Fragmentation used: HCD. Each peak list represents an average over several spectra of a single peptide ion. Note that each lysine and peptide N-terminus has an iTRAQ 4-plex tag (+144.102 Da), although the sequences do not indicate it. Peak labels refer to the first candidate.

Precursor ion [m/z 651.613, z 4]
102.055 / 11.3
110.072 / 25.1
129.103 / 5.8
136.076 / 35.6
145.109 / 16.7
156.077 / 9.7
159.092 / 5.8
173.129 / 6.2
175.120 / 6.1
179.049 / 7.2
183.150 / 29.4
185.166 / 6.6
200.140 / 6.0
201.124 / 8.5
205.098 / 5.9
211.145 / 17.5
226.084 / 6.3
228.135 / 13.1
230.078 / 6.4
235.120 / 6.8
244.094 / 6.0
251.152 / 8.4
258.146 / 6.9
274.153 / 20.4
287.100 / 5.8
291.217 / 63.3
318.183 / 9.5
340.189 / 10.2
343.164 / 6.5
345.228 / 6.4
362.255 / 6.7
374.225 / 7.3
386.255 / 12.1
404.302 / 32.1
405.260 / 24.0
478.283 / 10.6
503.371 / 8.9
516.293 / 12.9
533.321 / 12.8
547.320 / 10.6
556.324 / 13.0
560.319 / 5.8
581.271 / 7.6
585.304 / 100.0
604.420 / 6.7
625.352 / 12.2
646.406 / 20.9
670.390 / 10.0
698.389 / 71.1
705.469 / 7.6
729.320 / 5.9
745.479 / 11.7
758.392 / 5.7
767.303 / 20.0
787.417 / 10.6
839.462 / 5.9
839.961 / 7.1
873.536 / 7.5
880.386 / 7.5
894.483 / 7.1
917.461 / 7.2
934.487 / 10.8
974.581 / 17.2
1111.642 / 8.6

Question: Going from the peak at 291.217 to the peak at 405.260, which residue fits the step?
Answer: It works out to 114.043, which fits asparagine (N) (residue mass 114.043).

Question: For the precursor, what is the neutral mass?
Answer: 2602.423 Da, where the mass equals 4 times (m/z − 1.00728).

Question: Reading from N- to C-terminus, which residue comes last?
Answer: Residue: lysine (K).

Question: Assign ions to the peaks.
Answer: E immonium = 102.055, H immonium = 110.072, whole tag = 145.109, int LP-CO = 183.150, int NL-CO = 200.140, int LP = 211.145, int EN-H2O = 226.084, int NL = 228.135, int EN = 244.094, int IH = 251.152, b1+ = 274.153, y1+ = 291.217, int PLE = 340.189, int NLD = 343.164, a2+ = 345.228, y2+ = 405.260, y3-NH3+ = 516.293, y3+ = 533.321, y8-H2O++ = 547.320, y8++ = 556.324, b4+ = 585.304, y4+ = 646.406, a5+ = 670.390, b5+ = 698.389, y5+ = 745.479, y13-H2O++ = 839.462, y13-NH3++ = 839.961, y6+ = 873.536, y7+ = 974.581, y8+ = 1111.642

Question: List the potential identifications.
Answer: EVPDLPLENLDIHTQVLQNK
Conf.: 99%
Close rivals: n/a

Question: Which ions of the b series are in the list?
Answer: b1, b4 and b5.

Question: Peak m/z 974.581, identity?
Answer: The annotation at m/z 974.581 is y7+, which stands for the last 7 residues (TQVLQNK), charge 1+.

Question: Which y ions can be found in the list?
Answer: y1, y2, y3, y4, y5, y6, y7 and y8.